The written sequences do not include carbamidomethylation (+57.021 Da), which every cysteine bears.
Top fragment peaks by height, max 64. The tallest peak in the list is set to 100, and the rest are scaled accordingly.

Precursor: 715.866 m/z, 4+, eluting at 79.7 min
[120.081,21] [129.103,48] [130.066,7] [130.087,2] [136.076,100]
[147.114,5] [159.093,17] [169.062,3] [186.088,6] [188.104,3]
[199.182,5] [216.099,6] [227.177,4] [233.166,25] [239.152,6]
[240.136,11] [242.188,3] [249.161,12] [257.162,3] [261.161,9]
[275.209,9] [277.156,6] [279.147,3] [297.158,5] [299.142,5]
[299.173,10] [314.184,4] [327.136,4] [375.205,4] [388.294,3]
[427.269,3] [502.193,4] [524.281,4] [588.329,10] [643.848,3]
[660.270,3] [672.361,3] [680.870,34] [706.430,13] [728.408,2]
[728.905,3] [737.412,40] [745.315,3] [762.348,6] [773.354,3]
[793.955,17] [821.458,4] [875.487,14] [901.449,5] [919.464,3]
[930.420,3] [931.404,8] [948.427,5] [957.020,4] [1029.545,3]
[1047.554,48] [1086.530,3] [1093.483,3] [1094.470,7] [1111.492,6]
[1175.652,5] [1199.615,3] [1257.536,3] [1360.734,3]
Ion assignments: 120.081 = imm(F); 129.103 = y1-H2O; 130.087 = y1-NH3; 136.076 = imm(Y); 147.114 = y1; 159.093 = imm(W); 186.088 = internal-GQ; 188.104 = internal-NT-CO; 199.182 = internal-IL-CO; 216.099 = internal-NT; 227.177 = internal-IL; 233.166 = a2; 242.188 = internal-LK; 249.161 = internal-YI-CO; 257.162 = internal-QK; 261.161 = b2; 275.209 = y2; 277.156 = internal-YI; 299.142 = internal-YY-CO; 299.173 = internal-LGQ; 314.184 = internal-GQK; 327.136 = internal-YY; 375.205 = b3; 388.294 = y3; 427.269 = internal-LGQK; 524.281 = y10^2; 588.329 = y11^2; 643.848 = y12-NH3^2; 672.361 = y13-NH3^2; 680.870 = y13^2; 706.430 = y7; 728.408 = y14-H2O^2; 728.905 = y14-NH3^2; 737.412 = y14^2; 745.315 = b7-NH3; 762.348 = b7; 793.955 = y15^2; 821.458 = y8; 875.487 = y16^2; 930.420 = b8-H2O; 931.404 = b8-NH3; 948.427 = b8; 957.020 = y17^2; 1029.545 = y10-H2O; 1047.554 = y10; 1093.483 = b9-H2O; 1094.470 = b9-NH3; 1111.492 = b9; 1175.652 = y11; 1257.536 = b10-NH3; 1360.734 = y13
Possible peptides: {"FLNTNGDWYYILGQKPEDGGGFLKK": 0.99}
Mods: none | Formula: C134H194N32O38 | Intensity explained: 91% | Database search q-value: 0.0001

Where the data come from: Cleavage enzyme: trypsin. Data were collected with HCD fragmentation on Orbitrap Fusion Lumos.